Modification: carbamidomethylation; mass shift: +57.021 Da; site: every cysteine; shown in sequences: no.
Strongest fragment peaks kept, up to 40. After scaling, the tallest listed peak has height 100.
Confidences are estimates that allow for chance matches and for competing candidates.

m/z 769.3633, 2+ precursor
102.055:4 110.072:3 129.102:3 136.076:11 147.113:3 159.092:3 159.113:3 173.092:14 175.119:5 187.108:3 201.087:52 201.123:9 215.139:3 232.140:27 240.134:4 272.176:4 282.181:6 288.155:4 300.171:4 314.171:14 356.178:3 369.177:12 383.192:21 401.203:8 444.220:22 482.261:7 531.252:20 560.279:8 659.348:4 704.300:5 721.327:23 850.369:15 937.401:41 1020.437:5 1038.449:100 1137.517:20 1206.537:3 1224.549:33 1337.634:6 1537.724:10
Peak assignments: 175.119 y(1) +R | 232.140 y(2) +G | 444.220 y(4) +PD | 531.252 y(5) +S | 721.327 y(6) +W[Trp->Kynurenin] | 850.369 y(7) +E | 937.401 y(8) +S | 1038.449 y(9) +T | 1137.517 y(10) +V | 1224.549 y(11) +S | 1337.634 y(12) +L | 201.087 b(2) +AE | 314.171 b(3) +L | 401.203 b(4) +S | 704.300 y(6)-NH3 | 1020.437 y(9)-H2O | 1206.537 y(11)-H2O | 383.192 b(4)-H2O | 482.261 b(5)-H2O | 173.092 a(2) | 159.113 internal-SV-CO | 187.108 internal-SV | 201.123 internal-LS | 288.155 internal-SVT | 102.055 Imm-E | 159.092 Imm-W
Rank 1: AELSVTSEW[Trp->Kynurenin]SPDGR (probable)
Error: +4.2 ppm; Explained intensity: 86%; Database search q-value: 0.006; Measured neutral mass: 1536.712 Da

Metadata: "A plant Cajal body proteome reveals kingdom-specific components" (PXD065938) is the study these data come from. Material from Nicotiana benthamiana was analysed. The protease used was trypsin. Note that fragments of known charge are reported as if singly charged.